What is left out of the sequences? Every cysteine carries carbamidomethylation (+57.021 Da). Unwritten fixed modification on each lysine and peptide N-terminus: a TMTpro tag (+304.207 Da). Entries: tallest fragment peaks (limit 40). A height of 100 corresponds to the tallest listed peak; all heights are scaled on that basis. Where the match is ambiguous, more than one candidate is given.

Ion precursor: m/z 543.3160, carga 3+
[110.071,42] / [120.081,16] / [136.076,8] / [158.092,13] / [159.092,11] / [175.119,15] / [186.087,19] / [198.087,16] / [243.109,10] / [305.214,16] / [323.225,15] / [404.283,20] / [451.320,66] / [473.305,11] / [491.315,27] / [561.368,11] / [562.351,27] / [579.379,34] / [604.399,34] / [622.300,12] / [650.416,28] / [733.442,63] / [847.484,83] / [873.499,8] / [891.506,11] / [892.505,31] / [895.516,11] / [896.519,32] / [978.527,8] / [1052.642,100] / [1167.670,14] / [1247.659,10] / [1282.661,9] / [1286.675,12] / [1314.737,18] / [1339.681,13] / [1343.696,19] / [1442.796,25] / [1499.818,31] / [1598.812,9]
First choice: VSLENMAQK (confidence 0.99)
Chemical formula: C58[13C]14H124N14[15N]4O21S; Calculated mass: 1626.9260 Da; Precursor error: +0.1 ppm; Intensity explained: 45%; Bonds covered: 8 of 8; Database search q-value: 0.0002; Order not fixed by the main ion series: none
Fragment assignments:
451.320 → y1
579.379 → y2
650.416 → y3
404.283 → b1
491.315 → b2
604.399 → b3
733.442 → b4
847.484 → b5
978.527 → b6
561.368 → y2-H2O
562.351 → y2-NH3
473.305 → b2-H2O
305.214 → tag ion

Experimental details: Sample species: Rattus norvegicus. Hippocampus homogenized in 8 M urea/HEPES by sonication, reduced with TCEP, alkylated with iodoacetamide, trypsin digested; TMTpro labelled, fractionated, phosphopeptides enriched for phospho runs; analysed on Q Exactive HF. Experimental condition: material: hippocampus; time: aged (70 weeks old at start); tmt mix: ethanol gavage and water gavage rats; fraction: 9. Proteins were proteolysed with trypsin. Instrument: Q Exactive HF.